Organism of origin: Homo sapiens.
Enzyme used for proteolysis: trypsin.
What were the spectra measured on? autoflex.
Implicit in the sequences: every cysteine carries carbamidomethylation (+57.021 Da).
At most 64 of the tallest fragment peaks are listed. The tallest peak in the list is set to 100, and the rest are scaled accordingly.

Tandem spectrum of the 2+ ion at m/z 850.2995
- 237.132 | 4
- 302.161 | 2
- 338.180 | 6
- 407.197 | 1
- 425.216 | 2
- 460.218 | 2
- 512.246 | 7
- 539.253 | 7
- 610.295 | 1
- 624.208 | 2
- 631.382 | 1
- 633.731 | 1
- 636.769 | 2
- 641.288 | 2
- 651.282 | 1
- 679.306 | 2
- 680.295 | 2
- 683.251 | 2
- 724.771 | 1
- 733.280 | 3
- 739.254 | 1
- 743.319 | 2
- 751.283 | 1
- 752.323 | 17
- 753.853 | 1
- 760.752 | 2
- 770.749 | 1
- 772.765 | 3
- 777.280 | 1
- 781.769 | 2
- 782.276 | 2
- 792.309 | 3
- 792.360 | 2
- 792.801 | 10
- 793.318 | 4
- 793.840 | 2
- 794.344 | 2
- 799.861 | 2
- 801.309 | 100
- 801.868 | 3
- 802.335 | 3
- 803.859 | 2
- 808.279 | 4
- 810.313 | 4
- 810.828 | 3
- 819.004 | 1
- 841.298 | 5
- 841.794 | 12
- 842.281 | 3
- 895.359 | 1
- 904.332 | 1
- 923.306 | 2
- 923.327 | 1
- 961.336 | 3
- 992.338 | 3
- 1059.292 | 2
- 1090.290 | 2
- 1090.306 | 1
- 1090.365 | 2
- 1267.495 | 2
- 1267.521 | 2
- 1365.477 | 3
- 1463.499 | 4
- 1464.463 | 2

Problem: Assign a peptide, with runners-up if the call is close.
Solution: HVTSNAS(+79.97)DS(+79.97)ESSYR
Posterior probability: 0.99

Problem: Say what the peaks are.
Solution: 237.132 (b2) | 338.180 (b3) | 407.197 (b4-H2O) | 425.216 (b4) | 512.246 (y4) | 539.253 (b5) | 610.295 (b6) | 641.288 (y5) | 679.306 (b7-H3PO4) | 683.251 (y12-H3PO4++) | 772.765 (y13-H2O++) | 777.280 (b7) | 781.769 (y13++) | 782.276 (y13++ isotope) | 794.344 (b8-H3PO4) | 801.309 (prec-H3PO4++) | 808.279 (y6) | 841.298 (prec-H2O++) | 841.794 (prec-NH3++) | 923.306 (y7) | 961.336 (b9-H3PO4) | 992.338 (y8-H3PO4) | 1059.292 (b9) | 1090.306 (y8) | 1090.365 (b10-H3PO4) | 1365.477 (y12-H3PO4) | 1463.499 (y12)